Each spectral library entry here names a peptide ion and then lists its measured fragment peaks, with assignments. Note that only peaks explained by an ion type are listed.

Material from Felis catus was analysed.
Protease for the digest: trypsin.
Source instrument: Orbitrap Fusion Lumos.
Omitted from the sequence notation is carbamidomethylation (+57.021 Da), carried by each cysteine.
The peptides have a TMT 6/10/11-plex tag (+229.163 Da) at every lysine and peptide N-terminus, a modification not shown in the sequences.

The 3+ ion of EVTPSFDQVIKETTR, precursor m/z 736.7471
120.080 32 Imm-F
175.119 20 y1
228.135 12 int. QV
230.170 73 tag ion
331.217 13 a1
359.212 54 b1
447.188 12 int. PSFD
458.281 25 b2
471.351 13 int. IK
559.328 73 b3
593.855 23 y8-NH3^2+
600.389 13 int. IKE
602.367 100 y8^2+
730.747 18 precursor-H2O^3+
733.412 17 y10^2+
743.414 17 b5
825.457 83 y12^2+
863.514 16 y5
875.981 26 y13^2+
916.509 26 b12^2+
925.513 24 y14^2+
976.603 22 y6
1005.507 71 b7
1133.569 18 b8
1186.703 13 y8-NH3
1318.742 13 y9
1649.899 26 y12
Conf.: 0.99

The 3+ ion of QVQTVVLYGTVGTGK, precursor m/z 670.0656
101.071 5 Imm-Q
136.075 30 Imm-Y
159.076 5 int. GT
230.170 40 tag ion
376.276 29 y1
433.298 34 y2
534.346 16 y3
573.357 13 y4-H2O
585.354 13 b3
591.367 100 y4
668.394 14 b4-H2O
686.404 42 b4
690.437 13 y5
767.467 6 b5-H2O
785.471 65 b5
791.479 8 y6
830.495 14 y7-H2O
848.503 14 y7
884.540 88 b6
993.555 16 y8-H2O
997.624 79 b7
1011.560 9 y8
1160.690 7 b8
Conf.: 0.99

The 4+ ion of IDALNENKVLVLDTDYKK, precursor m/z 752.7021
230.170 85 tag ion
315.259 12 a1
343.253 21 b1
376.275 33 y1
448.802 92 y3^2+
458.281 43 b2
529.316 15 b3
556.839 100 y5^2+
642.401 17 b4
670.423 15 y11^3+
670.894 20 y7^2+
678.896 40 b8^2+
728.433 34 b9^2+
748.197 16 precursor-H2O^4+
748.448 23 precursor-NH3^4+
748.697 22 precursor-NH3^4+ iso1
756.444 14 b5
776.973 19 y9^2+
784.971 20 b10^2+
785.475 21 b10^2+ iso1
826.509 13 y10^2+
834.507 21 b11^2+
850.842 18 y16^3+
851.174 30 y16^3+ iso1
885.483 18 b6
889.183 22 y17^3+
948.559 39 b13^2+
1056.598 35 b15^2+
Conf.: 0.99